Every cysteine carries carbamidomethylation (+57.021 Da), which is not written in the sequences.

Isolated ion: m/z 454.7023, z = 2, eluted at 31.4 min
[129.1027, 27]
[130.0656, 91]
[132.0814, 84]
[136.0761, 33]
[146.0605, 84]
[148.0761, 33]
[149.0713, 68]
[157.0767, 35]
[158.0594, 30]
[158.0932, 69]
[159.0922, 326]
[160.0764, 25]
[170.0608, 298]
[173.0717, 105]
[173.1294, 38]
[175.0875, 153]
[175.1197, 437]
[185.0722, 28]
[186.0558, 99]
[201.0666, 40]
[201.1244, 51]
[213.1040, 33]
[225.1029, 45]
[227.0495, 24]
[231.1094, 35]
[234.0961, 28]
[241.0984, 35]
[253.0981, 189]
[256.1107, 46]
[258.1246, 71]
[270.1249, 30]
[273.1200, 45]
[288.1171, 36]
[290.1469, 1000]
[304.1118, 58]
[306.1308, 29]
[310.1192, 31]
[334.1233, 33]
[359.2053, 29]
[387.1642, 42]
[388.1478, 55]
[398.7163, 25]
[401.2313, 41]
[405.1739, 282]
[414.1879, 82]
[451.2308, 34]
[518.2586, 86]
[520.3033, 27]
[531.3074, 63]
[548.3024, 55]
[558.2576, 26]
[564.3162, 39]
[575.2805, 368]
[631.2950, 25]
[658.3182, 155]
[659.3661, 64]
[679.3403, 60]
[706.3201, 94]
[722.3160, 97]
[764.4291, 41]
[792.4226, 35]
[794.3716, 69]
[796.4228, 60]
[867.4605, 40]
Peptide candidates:
#1 WM(ox)GLN(deam)DR	tentative
#2 W(ox)MGLN(deam)DR	tentative
Protein: Gamma-crystallin S (CRYGS, P22914)
Peak identities, assuming the first: 158.0932 (y1-NH3), 159.0922 (Imm-W), 175.1197 (y1), 270.1249 (b2-CH4SO), 273.1200 (y2-NH3), 290.1469 (y2), 306.1308 (a2), 334.1233 (b2), 387.1642 (y3-H2O), 388.1478 (y3-NH3), 405.1739 (y3), 518.2586 (y4), 558.2576 (y5-NH3), 575.2805 (y5), 658.3182 (y6-CH4SO), 722.3160 (y6)

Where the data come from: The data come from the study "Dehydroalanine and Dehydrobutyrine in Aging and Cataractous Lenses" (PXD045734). Sample: Homo sapiens. The study quantifies dehydroalanine and dehydrobutyrine modifications on human lens proteins as a function of donor age and age-related nuclear cataract. Lenses from donors of different age groups, with or without cataract, were dissected into regions and fractionated by solubility before label-free proteomics. The sample: material: lens fiber cells; extract: urea-insoluble fraction. Peptides were generated by digestion with trypsin. Instrument: Q Exactive (fragmentation by HCD).